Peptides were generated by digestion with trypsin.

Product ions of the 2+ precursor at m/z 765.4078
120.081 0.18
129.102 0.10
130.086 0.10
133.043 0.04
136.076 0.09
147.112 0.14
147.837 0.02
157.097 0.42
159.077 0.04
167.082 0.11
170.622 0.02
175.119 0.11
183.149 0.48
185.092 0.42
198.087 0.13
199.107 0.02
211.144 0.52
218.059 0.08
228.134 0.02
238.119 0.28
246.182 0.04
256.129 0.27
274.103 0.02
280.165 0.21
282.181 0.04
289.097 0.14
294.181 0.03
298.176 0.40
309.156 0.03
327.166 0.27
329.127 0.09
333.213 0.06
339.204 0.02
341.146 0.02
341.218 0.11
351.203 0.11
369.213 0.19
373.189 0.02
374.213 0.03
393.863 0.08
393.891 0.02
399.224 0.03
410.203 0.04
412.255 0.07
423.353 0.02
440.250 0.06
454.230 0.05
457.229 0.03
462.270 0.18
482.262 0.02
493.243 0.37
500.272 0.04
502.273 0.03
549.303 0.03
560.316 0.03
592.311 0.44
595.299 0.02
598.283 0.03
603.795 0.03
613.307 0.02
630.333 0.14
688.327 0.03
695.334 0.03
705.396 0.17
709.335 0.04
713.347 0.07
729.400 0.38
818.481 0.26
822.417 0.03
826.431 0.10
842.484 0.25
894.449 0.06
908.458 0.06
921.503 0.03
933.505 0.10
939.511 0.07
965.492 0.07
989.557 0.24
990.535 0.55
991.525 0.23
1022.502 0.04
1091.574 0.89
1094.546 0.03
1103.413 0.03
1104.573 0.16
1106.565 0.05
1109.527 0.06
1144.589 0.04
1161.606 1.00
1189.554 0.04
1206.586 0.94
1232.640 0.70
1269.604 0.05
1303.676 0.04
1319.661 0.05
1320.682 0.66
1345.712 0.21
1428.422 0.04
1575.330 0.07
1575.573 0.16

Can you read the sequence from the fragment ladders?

With m/z 765.4078 and charge 2+, the precursor has a neutral mass of 1528.801 Da.

y ladder, starting at 19.018 for water plus a proton, read from the C-terminus:
y1 175.119: +156.101 = R
y3 374.213: +199.094 = a gap (could be A + Q, in either order)
y4 502.273: +128.060 = Q
y5 630.333: +128.060 = Q
y6 729.400: +99.067 = V
y7 842.484: +113.084 = L/I
y8 989.557: +147.073 = F
y9 1104.573: +115.016 = D
y10 1161.606: +57.033 = G
y11 1232.640: +71.034 = A
y12 1345.712: +113.072 = L/I
Last y ion to whole peptide (MH+): 184.10 = a gap (could be P + S, in either order)

b series, reading in from the N-terminus, initial value a proton (1.007):
b2 185.092: +184.085 = a gap (could be P + S, in either order)
b3 298.176: +113.084 = L/I
b4 369.213: +71.037 = A
b 688.327: +319.114 = a stretch of undetermined residues

That gives <gap 184.085>LAGDFLVQQ<gap 199.094>R; these steps do not settle the rest. L = Leu or Ile.

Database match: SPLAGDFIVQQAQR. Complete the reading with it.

184.085: SP, 184.085 by calculation
199.094: AQ, 199.096 by calculation
Peptide mass: 1528.800 Da (calculated).

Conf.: confident
Fragment matches:
- 1161.606: y10+
- 1232.640: y11+
- 157.097: a2+
- 185.092: b2+
- 298.176: b3+
- 729.400: y6+
- 842.484: y7+
- 989.557: y8+
- 1345.712: y12+
- 280.165: b3-H2O+
- 369.213: b4+
- 120.081: immonium F
- 1104.573: y9+
- 630.333: y5+
- 167.082: b2-H2O+
- 341.218: a4+
- 175.119: y1+
- 351.203: b4-H2O+
- 454.230: PLAGD internal
- 282.181: PLA internal
- 1144.589: y10-NH3+
- 502.273: y4+
- 688.327: b7+
- 374.213: y3+
- 613.307: y5-NH3+
- 339.204: PLAG internal
Likely also present: GC[Carbamidomethyl]AFQAAIC[Carbamidomethyl]SPAFK (2+), giving y1+ 147.112, b2+ 218.059, b3+ 289.097, y2+ 294.181, y4+ 462.270, y5+ 549.303, y6+ 709.335, y7+ 822.417